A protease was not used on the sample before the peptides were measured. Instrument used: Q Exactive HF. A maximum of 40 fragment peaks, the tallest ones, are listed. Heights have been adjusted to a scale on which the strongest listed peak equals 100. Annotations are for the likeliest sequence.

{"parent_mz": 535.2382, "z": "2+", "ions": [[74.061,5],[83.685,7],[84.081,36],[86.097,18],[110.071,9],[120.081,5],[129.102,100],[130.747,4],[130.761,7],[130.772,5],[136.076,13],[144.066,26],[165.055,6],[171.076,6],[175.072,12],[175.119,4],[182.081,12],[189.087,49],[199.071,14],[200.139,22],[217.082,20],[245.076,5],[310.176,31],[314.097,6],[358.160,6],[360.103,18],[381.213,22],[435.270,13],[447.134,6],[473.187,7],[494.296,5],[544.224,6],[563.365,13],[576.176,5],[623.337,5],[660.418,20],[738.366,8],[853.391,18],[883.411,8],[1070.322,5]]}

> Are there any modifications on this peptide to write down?
Negative.

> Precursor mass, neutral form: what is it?
Using (m/z − 1.00728) × 2, the mass is 1068.462 Da.

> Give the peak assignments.
74.061: imm. T, 84.081: imm. K-NH3, 86.097: imm. L/I, 136.076: imm. Y, 182.081: y1+, 189.087: a2+, 199.071: b2-H2O+, 217.082: b2+, 310.176: y2+, 314.097: b3-H2O+, 358.160: internal-DEI, 360.103: internal-DDE, 381.213: y3+, 447.134: b4+, 473.187: internal-DDEI, 494.296: y4+, 576.176: b5+, 623.337: y5+, 738.366: y6+, 853.391: y7+

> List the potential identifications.
DTDDEIAKY
Match probability: 99%
Not ruled out: -

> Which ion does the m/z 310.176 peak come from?
The annotation at m/z 310.176 is y2+, which stands for the last 2 residues (KY), charge 1+.